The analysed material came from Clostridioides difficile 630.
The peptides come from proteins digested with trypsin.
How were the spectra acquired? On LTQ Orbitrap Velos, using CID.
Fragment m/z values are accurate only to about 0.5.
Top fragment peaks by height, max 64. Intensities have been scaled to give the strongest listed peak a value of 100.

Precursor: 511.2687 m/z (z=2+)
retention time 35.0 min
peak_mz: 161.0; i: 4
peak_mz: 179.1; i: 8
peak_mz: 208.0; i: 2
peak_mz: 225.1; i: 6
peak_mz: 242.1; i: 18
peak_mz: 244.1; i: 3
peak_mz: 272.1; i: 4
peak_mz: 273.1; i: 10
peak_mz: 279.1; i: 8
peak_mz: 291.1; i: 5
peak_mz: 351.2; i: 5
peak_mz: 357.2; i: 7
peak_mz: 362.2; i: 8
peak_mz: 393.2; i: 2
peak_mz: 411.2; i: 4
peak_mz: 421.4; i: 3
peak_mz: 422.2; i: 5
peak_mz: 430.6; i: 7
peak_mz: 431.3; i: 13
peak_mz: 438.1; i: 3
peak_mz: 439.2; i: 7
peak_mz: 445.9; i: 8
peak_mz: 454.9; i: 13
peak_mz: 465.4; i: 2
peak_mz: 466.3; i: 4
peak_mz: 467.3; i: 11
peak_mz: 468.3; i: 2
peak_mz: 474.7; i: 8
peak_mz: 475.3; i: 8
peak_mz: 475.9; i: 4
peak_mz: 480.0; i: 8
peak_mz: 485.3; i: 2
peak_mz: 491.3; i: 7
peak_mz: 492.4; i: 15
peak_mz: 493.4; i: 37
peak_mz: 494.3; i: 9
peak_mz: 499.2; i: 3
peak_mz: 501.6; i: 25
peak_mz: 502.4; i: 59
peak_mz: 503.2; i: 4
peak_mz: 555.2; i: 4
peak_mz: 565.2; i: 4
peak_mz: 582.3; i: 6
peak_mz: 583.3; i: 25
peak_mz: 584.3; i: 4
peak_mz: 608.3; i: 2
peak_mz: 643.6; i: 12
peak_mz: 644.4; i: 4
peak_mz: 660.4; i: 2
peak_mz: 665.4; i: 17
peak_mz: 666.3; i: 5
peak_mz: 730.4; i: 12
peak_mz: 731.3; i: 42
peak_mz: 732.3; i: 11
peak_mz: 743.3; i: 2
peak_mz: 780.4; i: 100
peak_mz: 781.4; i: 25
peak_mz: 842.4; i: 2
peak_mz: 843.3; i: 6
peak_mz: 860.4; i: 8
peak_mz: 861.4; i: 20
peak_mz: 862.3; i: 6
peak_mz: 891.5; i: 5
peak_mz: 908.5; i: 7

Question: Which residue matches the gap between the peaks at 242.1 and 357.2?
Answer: A residue mass of 115.0, that of aspartate (D), matches the observed gap of 115.1.

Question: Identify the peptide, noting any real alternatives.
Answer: {"IQDGVFSQK": "99%"}

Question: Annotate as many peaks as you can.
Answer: b2-NH3 = 225.1 | b2 = 242.1 | b3 = 357.2 | y3 = 362.2 | y8-H2O++ = 445.9 | y8++ = 454.9 | a5 = 485.3 | y4-H2O = 491.3 | parent-H2O++ = 502.4 | y5 = 608.3 | b6 = 660.4 | y6 = 665.4 | y6 isotope = 666.3 | b7-NH3 = 730.4 | y7 = 780.4 | y7 isotope = 781.4 | y8-NH3 = 891.5 | y8 = 908.5

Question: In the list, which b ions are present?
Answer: b2, b3 and b6.

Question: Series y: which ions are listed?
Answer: y3, y5, y6, y7 and y8.

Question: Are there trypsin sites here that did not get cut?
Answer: No.

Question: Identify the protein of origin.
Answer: PTS system, glucose-like IIA component (CD630_30270, Q184L4), residues 24 to 32.